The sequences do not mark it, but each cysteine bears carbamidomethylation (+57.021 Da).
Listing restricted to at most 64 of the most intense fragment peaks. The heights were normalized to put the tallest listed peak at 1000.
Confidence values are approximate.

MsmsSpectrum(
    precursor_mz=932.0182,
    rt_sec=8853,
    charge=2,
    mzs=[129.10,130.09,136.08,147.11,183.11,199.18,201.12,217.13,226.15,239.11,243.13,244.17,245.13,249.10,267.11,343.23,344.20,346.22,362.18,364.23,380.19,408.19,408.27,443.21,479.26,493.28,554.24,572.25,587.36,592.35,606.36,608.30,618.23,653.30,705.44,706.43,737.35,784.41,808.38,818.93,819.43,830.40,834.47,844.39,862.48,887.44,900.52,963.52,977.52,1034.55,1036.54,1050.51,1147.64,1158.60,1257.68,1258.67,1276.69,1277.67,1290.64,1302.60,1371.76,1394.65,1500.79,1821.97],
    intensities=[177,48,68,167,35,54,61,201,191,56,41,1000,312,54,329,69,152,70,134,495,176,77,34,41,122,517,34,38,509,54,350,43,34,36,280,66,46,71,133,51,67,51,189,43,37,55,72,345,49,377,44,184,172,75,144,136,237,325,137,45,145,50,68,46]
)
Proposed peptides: {"LLHELVEEALEPFVPK": "very high, 99%"}
PTMs: none
Theoretical neutral mass: 1862.0190 Da
Explained intensity: 76%
Backbone bonds with an ion: 13 of 15
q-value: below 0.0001
Order taken from the database: P12-F13
Explained peaks: 244.17 y2, 493.28 b4, 587.36 y5, 364.23 b3, 1034.55 b9, 606.36 b5, 963.52 b8, 267.11 int(HE), 245.13 int(PF), 705.44 b6, 1276.69 b11, 217.13 int(PF-CO), 226.15 y2-H2O, 834.47 b7, 129.10 y1-H2O, 380.19 int(LHE), 1147.64 b10, 147.11 y1, 344.20 int(PFV), 1257.68 y11, 1258.67 b11-H2O, 362.18 int(LHE-H2O), 1158.60 y10, 900.52 y8, 346.22 b3-H2O, 343.23 y3, 819.43 y14 2+ M+1, 239.11 int(HE-CO), 199.18 a2, 249.10 int(HE-H2O), 818.93 y14 2+, 130.09 y1-NH3, 243.13 int(EL)

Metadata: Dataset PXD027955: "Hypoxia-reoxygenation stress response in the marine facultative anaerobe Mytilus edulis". The specimen is from Mytilus edulis. The sample: material: digestive gland mitochondria; extract: phosphoprotein enrichment; treatment: normoxic control. Digestion enzyme: trypsin. MS instrument: Q Exactive.